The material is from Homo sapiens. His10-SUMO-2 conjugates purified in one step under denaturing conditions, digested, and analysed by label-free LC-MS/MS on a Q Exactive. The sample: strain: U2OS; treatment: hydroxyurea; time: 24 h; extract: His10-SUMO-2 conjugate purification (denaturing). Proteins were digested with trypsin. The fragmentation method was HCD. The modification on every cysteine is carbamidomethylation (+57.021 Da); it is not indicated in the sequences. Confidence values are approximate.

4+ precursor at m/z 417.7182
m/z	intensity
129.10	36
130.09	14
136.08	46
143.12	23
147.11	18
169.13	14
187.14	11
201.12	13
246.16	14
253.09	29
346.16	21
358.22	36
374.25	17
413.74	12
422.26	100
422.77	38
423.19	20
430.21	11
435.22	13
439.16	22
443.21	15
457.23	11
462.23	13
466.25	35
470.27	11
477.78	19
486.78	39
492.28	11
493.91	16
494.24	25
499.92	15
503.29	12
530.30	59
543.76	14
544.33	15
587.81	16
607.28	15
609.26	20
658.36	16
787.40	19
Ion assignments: 422.26 is y7++ | 530.30 is y9++ | 486.78 is y8++ | 129.10 is y1-H2O | 253.09 is internal HD | 494.24 is b5 | 143.12 is a2 | 439.16 is internal HDAD | 609.26 is b6 | 423.19 is b4 | 477.78 is y8-H2O++ | 147.11 is y1 | 374.25 is y3 | 587.81 is y10++ | 499.92 is y13+++ | 130.09 is y1-NH3 | 503.29 is y4 | 470.27 is internal EARI
Candidate sequences:
#1 GIHDADSEARIEARK - 99%
PTMs: none; Chemical formula: C68H114N24O25; Calculated monoisotopic mass: 1666.8387 Da; Explained intensity: 55%; Backbone bonds with an ion: 9 of 14; From protein: CLIP-associating protein 1 (CLASP1, Q7Z460); Location: 494-508; Species: Homo sapiens; Neutral mass: 1666.844 Da